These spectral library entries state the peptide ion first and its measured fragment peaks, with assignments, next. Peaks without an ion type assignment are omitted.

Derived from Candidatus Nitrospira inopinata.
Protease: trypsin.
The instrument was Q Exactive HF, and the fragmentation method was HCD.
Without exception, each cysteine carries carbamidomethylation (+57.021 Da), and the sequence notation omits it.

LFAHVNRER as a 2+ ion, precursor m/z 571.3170
86.097 30 "L/I immonium",
110.072 47 "H immonium",
112.087 19 "R-NH3 immonium",
120.081 27 "F immonium",
157.109 8 "y(1)-H2O+",
175.119 100 "y(1)+",
181.109 11 "internal AH-CO",
209.104 17 "internal AH",
233.165 52 "a(2)+",
261.160 36 "b(2)+",
304.162 9 "y(2)+",
397.207 54 "y(6)-NH3++",
405.721 38 "y(6)++",
432.726 38 "y(7)-NH3++",
441.237 46 "y(7)++",
469.258 17 "b(4)+",
506.261 24 "y(8)-NH3++",
514.774 33 "y(8)++",
557.280 36 "y(4)-NH3+",
562.311 19 "prec-H2O++",
562.803 92 "prec-NH3++",
568.326 9 "b(5)+",
574.308 10 "y(4)+",
656.348 40 "y(5)-NH3+",
673.376 15 "y(5)+",
793.406 22 "y(6)-NH3+",
810.428 8 "y(6)+",
821.440 8 "b(7)-NH3+",
864.446 31 "y(7)-NH3+",
881.471 12 "y(7)+",
939.516 17 "a(8)+",
967.510 22 "b(8)+"
Confidence: 99%

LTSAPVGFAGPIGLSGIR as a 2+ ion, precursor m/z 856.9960
120.081 11 "F immonium",
169.098 5 "internal AP",
175.119 22 "y(1)+",
187.145 16 "a(2)+",
197.129 32 "b(2)-H2O+",
215.140 23 "b(2)+",
254.150 17 "internal PVG",
284.161 44 "b(3)-H2O+",
302.171 8 "b(3)+",
355.198 21 "b(4)-H2O+",
401.219 13 "internal PVGF",
432.257 10 "y(4)+",
472.256 11 "internal PVGFA",
602.364 18 "y(6)+",
670.889 26 "y(14)++",
812.501 30 "y(8)+",
869.522 74 "y(9)+",
940.560 63 "y(10)+",
1087.629 25 "y(11)+",
1144.650 83 "y(12)+",
1243.719 21 "y(13)+",
1340.772 100 "y(14)+",
1498.846 8 "y(16)+",
1499.846 8 "y(16)+ M+1"
Confidence: 99%

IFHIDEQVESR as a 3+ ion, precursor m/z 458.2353
101.072 16 "Q immonium",
102.056 17 "E immonium",
110.072 35 "H immonium",
120.081 10 "F immonium",
158.093 14 "y(1)-NH3+",
175.119 31 "y(1)+",
223.156 11 "internal HI-CO",
245.125 11 "y(2)-NH3+",
251.151 12 "internal HI",
257.140 10 "internal FH-CO",
262.152 79 "y(2)+",
285.135 52 "internal FH",
300.659 7 "y(5)-H2O++",
366.178 16 "internal HID",
373.184 23 "y(3)-H2O+",
391.194 100 "y(3)+",
398.220 65 "b(3)+",
490.263 65 "y(4)+",
511.304 11 "b(4)+",
513.247 16 "internal FHID",
601.296 21 "y(5)-NH3+",
618.322 8 "y(5)+",
626.331 21 "b(5)+",
755.374 20 "b(6)+",
845.365 8 "y(7)-NH3+",
883.433 15 "b(7)+",
958.450 9 "y(8)-NH3+",
975.476 7 "y(8)+"
Confidence: 99%